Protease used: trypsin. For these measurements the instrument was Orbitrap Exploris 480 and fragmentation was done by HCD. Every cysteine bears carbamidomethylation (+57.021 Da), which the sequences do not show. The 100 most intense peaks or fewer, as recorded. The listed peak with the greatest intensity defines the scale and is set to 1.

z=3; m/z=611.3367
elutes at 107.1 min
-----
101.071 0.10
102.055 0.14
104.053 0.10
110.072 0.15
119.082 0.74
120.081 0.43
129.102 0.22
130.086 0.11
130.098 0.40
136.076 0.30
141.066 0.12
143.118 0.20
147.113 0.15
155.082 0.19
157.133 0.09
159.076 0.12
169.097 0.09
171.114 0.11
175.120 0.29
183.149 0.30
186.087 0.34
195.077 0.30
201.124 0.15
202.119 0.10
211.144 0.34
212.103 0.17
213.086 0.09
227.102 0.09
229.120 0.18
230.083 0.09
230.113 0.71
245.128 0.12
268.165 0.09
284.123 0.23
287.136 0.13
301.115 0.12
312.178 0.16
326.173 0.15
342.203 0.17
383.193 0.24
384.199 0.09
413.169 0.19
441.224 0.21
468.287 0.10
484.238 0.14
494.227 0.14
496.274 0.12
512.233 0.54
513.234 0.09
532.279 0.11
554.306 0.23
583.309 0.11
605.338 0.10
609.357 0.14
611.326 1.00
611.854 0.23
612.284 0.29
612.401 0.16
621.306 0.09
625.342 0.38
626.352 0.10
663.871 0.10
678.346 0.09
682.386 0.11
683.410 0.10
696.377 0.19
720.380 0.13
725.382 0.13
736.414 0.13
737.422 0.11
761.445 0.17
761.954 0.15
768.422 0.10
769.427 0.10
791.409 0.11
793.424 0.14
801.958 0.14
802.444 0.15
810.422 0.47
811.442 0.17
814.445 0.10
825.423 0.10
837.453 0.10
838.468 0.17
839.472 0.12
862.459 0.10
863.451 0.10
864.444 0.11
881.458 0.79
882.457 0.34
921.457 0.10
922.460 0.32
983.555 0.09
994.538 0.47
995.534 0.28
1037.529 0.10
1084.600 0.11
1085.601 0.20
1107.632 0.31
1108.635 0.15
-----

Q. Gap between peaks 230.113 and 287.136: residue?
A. The observed gap, 57.023, agrees with the residue mass of glycine (G), 57.021.

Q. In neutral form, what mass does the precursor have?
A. Applying (m/z − 1.00728) × 3 yields 1830.988 Da.

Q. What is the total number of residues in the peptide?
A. Residues: 17.

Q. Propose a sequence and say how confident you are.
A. TQGPIDILIANAAIEHR [99%]

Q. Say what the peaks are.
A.
m/z 175.12: y1
m/z 312.18: y2
m/z 441.22: y3
m/z 554.31: y4
m/z 625.34: y5
m/z 696.38: y6
m/z 810.42: y7
m/z 881.46: y8
m/z 994.54: y9
m/z 1107.63: y10
m/z 801.96: y15^2
m/z 230.11: b2
m/z 287.14: b3
m/z 725.38: b7
m/z 838.47: b8
m/z 863.45: y8-H2O
m/z 864.44: y8-NH3
m/z 212.10: b2-H2O
m/z 213.09: b2-NH3
m/z 202.12: a2
m/z 605.34: precursor-H2O^3
m/z 268.17: internal-GPI
m/z 326.17: internal-PID
m/z 342.20: internal-IDI
m/z 383.19: internal-GPID
m/z 101.07: Imm-Q
m/z 102.06: Imm-E
m/z 110.07: Imm-H
m/z 384.20: internal-GPID 13C
m/z 839.47: b8 13C
m/z 882.46: y8 13C
m/z 995.53: y9 13C
m/z 1108.64: y10 13C

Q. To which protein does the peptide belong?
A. Short-chain dehydrogenase/reductase (RL3848, Q1MCJ2, Rhizobium johnstonii), residues 70 to 86 (not unique: other genes encoding it, 1).

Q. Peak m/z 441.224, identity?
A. The signal at m/z 441.224 is annotated y3: the last 3 residues (EHR), charge 1+.

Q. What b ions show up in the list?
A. b2, b3, b7 and b8.